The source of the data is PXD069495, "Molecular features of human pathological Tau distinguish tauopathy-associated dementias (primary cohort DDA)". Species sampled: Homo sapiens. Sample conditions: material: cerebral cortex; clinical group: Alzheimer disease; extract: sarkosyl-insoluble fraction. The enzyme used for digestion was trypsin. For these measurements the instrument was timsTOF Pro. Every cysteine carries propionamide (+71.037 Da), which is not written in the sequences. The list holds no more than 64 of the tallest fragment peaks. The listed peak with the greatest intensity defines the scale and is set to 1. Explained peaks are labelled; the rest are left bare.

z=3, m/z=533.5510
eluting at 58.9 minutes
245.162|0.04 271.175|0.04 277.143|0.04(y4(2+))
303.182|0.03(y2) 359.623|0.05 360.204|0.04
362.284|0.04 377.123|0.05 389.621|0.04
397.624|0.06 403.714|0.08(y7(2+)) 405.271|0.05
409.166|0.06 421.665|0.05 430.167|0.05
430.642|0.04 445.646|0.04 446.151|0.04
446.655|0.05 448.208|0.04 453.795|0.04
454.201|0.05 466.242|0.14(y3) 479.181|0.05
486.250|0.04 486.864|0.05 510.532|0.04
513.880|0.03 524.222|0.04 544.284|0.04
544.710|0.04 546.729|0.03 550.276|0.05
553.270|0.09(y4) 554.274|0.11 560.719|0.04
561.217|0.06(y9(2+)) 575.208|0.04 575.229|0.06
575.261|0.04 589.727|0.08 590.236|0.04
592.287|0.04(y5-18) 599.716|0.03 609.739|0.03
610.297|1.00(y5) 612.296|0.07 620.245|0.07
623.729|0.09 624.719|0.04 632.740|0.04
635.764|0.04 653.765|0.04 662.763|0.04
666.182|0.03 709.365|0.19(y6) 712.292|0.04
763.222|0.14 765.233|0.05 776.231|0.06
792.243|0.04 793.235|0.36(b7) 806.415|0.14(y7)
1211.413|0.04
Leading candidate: GAVYSFDPVGSYQR and an iron(III) ion in place of three protons (+52.911 Da), position not fixed by the fragments
Conf.: good
Protein's organism: Homo sapiens | Measured neutral mass: 1597.631 Da